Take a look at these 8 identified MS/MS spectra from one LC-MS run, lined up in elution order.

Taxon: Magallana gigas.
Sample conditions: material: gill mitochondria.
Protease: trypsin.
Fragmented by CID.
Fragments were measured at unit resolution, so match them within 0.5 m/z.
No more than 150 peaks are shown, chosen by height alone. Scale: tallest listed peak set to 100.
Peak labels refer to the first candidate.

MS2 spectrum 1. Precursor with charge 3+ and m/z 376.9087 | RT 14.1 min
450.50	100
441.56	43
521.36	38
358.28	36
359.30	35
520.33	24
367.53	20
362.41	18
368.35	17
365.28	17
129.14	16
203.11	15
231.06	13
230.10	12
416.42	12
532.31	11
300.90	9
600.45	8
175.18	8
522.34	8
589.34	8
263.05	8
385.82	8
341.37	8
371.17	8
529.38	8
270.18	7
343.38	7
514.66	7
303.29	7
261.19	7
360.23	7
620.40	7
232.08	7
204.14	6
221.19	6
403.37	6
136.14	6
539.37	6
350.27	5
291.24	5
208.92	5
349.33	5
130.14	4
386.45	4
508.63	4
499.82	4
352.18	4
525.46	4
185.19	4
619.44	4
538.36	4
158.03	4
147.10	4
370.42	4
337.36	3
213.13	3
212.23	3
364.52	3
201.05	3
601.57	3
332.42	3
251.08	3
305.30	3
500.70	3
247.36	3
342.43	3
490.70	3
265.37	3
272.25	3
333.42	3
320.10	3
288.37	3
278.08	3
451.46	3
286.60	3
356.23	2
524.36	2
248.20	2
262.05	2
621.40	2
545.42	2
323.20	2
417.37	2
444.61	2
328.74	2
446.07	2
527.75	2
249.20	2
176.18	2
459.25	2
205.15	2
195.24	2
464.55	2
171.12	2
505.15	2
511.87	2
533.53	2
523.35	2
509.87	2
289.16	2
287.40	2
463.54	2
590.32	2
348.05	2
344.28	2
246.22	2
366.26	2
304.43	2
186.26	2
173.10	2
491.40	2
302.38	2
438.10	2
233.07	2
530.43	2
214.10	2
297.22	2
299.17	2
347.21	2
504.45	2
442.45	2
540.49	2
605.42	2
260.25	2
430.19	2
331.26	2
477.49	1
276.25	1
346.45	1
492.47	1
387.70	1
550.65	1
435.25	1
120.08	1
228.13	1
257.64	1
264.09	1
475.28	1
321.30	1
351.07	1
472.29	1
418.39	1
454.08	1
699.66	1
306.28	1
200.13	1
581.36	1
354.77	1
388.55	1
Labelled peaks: 175.18 = y1, 230.10 = b2, 300.90 = y5++ or b6++, 303.29 = y2, 416.42 = y3, 417.37 = y3 M+1, 441.56 = y8-H2O++, 450.50 = y8++, 600.45 = y5 or b6
Peptide: TKEAVALLKR [confident]
Elemental formula: C50H93N15O14; Theoretical neutral mass: 1127.7026 Da; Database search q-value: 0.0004; Order not shown by the fragments: T1-K2, E3-L7

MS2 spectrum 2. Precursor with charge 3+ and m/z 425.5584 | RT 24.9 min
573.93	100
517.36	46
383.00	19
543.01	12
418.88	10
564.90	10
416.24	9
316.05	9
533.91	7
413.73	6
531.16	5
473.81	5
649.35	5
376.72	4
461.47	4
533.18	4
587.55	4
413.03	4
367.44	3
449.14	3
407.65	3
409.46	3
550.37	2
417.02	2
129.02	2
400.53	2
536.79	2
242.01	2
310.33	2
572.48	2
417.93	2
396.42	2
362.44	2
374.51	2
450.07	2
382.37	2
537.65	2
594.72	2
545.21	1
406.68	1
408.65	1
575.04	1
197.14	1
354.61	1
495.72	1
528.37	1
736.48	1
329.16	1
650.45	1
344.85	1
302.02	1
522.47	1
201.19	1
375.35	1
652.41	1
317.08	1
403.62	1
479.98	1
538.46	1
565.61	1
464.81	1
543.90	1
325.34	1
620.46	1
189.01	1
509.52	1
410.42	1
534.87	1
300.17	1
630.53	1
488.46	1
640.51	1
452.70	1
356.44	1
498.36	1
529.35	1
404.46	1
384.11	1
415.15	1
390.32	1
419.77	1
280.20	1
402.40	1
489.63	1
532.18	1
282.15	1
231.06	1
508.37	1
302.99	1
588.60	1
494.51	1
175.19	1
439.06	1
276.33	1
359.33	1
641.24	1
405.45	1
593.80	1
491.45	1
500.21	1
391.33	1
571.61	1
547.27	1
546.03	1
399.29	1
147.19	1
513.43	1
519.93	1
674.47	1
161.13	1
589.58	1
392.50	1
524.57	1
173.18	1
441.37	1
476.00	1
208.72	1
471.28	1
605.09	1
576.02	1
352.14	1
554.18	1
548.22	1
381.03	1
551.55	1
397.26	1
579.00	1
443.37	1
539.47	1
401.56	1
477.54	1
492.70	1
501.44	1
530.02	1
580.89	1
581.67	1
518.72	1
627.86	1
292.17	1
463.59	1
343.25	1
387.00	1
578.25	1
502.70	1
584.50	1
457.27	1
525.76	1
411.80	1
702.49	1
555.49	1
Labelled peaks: 129.02 = y1-H2O, 316.05 = b6++, 407.65 = b8++, 409.46 = y8++, 564.90 = b11++ or y11-H2O++, 573.93 = y11++
Peptide: QDTIDGAILNSK [probable]
Elemental formula: C53H91N15O21; Theoretical neutral mass: 1273.6514 Da; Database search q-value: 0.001; Order not shown by the fragments: D2-I4, D5-G6, A7-I8, L9-K12

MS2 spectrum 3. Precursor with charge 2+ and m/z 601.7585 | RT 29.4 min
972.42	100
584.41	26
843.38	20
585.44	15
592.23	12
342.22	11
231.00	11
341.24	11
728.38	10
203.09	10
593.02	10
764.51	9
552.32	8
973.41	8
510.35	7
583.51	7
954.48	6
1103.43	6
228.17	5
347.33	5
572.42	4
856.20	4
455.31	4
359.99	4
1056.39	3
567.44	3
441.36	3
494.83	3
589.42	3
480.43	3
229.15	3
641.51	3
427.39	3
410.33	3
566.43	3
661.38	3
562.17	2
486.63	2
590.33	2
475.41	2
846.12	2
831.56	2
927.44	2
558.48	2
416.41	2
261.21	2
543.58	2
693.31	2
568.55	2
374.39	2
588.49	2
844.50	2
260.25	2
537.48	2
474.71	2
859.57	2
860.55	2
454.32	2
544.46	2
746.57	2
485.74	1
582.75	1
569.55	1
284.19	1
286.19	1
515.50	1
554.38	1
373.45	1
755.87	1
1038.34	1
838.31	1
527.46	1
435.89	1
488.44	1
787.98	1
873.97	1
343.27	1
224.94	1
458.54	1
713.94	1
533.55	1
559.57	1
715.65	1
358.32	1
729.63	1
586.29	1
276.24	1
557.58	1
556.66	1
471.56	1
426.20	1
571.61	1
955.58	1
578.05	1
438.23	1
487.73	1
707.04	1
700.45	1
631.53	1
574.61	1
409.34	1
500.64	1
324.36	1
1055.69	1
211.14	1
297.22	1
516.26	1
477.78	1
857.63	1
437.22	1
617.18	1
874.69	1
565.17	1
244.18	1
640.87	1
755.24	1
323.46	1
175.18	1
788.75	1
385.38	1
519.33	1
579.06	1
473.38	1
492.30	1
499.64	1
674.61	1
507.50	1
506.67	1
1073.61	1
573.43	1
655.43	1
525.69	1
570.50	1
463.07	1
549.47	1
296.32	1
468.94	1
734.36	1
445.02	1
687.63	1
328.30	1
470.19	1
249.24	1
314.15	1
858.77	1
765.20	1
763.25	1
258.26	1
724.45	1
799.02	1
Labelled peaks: 203.09 = a2, 231.00 = b2, 342.22 = b3-H2O, 347.33 = y3, 359.99 = b3, 510.35 = y4, 552.32 = y9++, 562.17 = b5, 728.38 = y6, 843.38 = y7, 844.50 = y7 M+1, 856.20 = b7, 927.44 = b8, 954.48 = y8-H2O, 955.58 = y8-H2O M+1, 972.42 = y8, 973.41 = y8 M+1, 1056.39 = b9, 1103.43 = y9
Peptide: VMEDSMYAEK [confident]
Elemental formula: C50H79N11O19S2; Theoretical neutral mass: 1201.4995 Da; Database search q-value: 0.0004; Order not shown by the fragments: none

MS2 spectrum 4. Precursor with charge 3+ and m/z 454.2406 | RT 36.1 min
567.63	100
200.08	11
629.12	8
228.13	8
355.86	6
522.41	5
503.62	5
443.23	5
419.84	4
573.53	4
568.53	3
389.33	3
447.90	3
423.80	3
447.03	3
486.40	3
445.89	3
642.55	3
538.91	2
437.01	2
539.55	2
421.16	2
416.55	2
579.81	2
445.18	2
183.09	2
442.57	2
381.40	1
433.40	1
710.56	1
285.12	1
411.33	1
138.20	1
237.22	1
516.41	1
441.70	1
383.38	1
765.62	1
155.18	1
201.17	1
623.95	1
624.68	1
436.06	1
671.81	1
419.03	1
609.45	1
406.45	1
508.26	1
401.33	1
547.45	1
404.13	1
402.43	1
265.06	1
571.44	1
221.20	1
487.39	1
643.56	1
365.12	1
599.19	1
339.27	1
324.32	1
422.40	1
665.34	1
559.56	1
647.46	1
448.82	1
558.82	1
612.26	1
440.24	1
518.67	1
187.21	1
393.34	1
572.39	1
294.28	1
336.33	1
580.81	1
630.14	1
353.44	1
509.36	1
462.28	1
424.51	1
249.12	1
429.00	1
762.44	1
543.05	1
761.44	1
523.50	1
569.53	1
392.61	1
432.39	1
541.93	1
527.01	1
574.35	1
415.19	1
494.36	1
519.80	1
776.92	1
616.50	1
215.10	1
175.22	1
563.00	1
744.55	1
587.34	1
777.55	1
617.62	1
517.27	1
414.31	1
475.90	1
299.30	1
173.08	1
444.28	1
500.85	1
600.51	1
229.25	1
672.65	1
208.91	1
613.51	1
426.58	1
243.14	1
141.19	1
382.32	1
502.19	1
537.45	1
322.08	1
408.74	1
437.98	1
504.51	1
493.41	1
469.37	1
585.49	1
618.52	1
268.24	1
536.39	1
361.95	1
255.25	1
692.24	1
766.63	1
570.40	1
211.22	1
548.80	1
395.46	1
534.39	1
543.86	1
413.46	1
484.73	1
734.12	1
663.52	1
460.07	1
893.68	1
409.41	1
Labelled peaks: 200.08 = a2, 228.13 = b2, 447.03 = y8++, 503.62 = y9++, 538.91 = y10++, 567.63 = y11++
Peptide: NLGALMNGKPMSK [confident]
Elemental formula: C57H101N17O17S2; Theoretical neutral mass: 1359.7003 Da; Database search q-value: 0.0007; Order not shown by the fragments: N1-L2, M6-K13

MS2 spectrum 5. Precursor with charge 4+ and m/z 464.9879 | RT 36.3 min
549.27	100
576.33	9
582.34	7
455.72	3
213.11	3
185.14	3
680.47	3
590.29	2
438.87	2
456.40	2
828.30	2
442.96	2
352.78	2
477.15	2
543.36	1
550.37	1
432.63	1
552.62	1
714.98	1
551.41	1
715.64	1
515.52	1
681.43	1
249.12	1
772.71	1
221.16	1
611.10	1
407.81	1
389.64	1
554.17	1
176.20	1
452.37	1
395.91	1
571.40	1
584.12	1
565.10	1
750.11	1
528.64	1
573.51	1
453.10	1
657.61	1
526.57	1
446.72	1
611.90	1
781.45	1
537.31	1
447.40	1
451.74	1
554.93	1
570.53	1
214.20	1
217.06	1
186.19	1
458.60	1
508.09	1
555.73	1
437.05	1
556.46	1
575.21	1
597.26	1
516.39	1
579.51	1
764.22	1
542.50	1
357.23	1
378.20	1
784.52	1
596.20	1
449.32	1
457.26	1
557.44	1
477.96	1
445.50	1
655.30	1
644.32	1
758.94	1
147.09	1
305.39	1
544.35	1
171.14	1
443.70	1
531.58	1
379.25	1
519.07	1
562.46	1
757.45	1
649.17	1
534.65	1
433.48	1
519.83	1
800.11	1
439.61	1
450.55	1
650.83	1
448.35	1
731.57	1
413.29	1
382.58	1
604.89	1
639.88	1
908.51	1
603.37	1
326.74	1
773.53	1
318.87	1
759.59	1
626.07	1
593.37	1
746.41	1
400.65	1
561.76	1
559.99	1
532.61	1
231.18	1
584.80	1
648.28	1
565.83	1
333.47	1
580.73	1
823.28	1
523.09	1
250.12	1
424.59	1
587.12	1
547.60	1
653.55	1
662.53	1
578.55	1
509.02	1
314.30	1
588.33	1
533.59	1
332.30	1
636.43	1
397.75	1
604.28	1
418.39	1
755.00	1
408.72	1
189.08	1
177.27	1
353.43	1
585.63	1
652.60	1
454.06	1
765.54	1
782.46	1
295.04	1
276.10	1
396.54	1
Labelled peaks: 185.14 = a2, 213.11 = b2, 549.27 = y13+++, 576.33 = y14-H2O+++ or y14-NH3+++, 582.34 = y14+++
Peptide: IVTDDEEYKKVNFEK [probable]
Elemental formula: C83H129N19O29; Theoretical neutral mass: 1855.9204 Da; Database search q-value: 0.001; Order not shown by the fragments: T3-K15

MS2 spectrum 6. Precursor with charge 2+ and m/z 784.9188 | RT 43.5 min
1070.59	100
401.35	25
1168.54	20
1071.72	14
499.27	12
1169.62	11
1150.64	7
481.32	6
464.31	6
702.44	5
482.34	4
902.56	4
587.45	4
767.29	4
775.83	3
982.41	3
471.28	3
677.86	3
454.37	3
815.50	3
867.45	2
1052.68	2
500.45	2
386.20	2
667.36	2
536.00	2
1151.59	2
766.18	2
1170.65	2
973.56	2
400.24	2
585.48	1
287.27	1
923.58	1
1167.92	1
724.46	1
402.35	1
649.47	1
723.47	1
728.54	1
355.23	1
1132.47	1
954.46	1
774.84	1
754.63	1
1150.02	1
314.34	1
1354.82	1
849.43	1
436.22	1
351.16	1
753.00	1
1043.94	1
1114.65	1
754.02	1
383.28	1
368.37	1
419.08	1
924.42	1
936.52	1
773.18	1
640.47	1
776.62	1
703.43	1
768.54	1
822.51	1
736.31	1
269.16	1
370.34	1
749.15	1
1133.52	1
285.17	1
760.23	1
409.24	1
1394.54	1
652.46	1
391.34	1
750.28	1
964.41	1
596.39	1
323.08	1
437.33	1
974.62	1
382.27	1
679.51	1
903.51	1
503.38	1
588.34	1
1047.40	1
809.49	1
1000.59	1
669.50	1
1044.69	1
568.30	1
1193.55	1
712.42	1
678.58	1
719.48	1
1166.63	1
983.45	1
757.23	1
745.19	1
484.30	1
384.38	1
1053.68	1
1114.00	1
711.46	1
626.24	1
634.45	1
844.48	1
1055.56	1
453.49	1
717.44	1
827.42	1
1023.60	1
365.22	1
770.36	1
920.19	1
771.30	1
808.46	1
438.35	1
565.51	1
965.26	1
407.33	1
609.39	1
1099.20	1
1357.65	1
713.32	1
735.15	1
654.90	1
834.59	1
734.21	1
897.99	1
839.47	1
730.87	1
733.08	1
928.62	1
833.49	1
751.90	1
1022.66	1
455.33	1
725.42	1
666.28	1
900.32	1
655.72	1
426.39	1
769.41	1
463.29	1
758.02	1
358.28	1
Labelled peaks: 401.35 = y3, 402.35 = y3 M+1, 471.28 = a5, 481.32 = b5-H2O, 499.27 = b5, 536.00 = y10++, 587.45 = y5, 588.34 = y5 M+1, 667.36 = b7, 677.86 = y13++, 702.44 = y6, 703.43 = y6 M+1, 775.83 = precursor-H2O++, 815.50 = y7, 867.45 = b9, 902.56 = y8, 903.51 = y8 M+1, 982.41 = b10, 983.45 = b10 M+1, 1070.59 = y10, 1071.72 = y10 M+1, 1150.64 = b12-H2O, 1151.59 = b12-H2O M+1, 1168.54 = b12
Peptide: LTGQVPASLDSVPER [confident]
Elemental formula: C67H113N19O24; Theoretical neutral mass: 1567.8206 Da; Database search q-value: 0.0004; Order not shown by the fragments: L1-T2, G3-V5, P6-A7, S11-V12, P13-R15

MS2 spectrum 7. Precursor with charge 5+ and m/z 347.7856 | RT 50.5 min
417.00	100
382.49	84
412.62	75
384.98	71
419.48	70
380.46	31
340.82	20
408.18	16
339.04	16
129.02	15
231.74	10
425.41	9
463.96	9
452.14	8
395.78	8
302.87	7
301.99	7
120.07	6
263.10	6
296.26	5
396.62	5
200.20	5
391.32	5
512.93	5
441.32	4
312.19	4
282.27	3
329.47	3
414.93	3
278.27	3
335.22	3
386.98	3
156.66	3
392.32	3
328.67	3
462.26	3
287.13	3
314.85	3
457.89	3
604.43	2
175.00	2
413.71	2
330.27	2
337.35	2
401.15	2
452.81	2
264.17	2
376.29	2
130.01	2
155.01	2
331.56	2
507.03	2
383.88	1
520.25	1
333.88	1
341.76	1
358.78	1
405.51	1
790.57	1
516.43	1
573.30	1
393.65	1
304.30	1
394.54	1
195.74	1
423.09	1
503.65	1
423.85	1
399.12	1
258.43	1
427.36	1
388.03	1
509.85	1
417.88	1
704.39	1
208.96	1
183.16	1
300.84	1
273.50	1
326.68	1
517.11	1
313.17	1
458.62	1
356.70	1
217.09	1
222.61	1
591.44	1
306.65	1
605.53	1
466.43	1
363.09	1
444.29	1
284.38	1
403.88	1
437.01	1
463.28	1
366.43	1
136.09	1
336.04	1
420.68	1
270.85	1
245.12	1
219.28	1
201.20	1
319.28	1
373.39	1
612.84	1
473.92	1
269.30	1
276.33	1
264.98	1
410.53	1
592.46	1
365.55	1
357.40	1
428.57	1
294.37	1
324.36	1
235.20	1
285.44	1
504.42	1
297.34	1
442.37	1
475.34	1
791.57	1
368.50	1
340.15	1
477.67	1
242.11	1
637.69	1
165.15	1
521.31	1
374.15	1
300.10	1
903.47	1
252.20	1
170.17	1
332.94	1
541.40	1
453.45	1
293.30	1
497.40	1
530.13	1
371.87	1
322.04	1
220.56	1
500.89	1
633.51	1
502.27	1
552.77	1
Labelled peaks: 120.07 = Imm-F, 156.66 = y2++, 175.00 = y1, 200.20 = b2, 231.74 = b4++, 312.19 = y2, 382.49 = y8+++, 395.78 = y5++, 408.18 = b7-NH3++ or b7-H2O++, 417.00 = b7++, 425.41 = y9+++, 441.32 = y3, 442.37 = y3 M+1, 452.14 = y6++, 462.26 = b4, 463.28 = b4 M+1, 463.96 = y10+++, 604.43 = y4, 605.53 = y4 M+1
Peptide: AKFDELKIWYEHR [confident]
Elemental formula: C82H119N21O21; Theoretical neutral mass: 1733.8889 Da; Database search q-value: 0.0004; Order not shown by the fragments: A1-K2, L6-K7

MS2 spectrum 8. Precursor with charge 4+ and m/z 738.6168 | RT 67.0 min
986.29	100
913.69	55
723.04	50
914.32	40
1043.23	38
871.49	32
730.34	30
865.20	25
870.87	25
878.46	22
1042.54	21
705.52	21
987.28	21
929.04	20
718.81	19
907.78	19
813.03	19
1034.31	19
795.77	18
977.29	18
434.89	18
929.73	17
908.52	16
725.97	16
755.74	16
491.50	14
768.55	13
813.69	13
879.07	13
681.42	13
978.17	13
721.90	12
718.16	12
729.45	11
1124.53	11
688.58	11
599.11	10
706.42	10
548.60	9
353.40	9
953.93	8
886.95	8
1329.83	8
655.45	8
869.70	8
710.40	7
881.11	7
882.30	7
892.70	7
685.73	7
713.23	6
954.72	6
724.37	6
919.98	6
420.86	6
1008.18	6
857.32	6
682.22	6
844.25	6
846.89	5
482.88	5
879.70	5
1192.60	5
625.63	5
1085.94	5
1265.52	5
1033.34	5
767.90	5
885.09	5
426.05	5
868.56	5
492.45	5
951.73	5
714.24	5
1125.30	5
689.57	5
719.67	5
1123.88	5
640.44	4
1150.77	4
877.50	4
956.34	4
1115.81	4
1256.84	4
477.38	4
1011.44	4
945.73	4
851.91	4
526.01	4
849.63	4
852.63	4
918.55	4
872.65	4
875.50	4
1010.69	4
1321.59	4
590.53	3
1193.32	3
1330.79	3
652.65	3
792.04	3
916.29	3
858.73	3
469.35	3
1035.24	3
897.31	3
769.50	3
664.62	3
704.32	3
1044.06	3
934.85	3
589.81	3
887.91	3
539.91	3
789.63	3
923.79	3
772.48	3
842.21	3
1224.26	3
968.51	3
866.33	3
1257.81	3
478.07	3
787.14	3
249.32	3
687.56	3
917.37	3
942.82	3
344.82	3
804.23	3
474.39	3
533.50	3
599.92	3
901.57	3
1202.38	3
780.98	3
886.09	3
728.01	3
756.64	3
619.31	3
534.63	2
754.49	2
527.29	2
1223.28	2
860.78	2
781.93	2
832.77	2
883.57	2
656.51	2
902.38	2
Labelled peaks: 353.40 = b6++, 434.89 = b7++, 491.50 = b8++, 548.60 = b9++, 599.11 = b10++, 705.52 = b6, 706.42 = b6 M+1, 721.90 = b12++, 755.74 = y12++, 795.77 = b13++ or y19+++, 813.03 = y13++, 868.56 = b7, 870.87 = y21+++, 878.46 = y14++, 913.69 = y22+++, 929.04 = y15++, 986.29 = y16++, 1042.54 = y17++, 1124.53 = y18++
Peptide: NVKPEHYLNTMDFLQAIRETQEKM(ox) [confident]
Elemental formula: C128H203N35O41S2; Theoretical neutral mass: 2950.4317 Da; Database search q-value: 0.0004; Order not shown by the fragments: N1-V2, P4-H6, F13-M24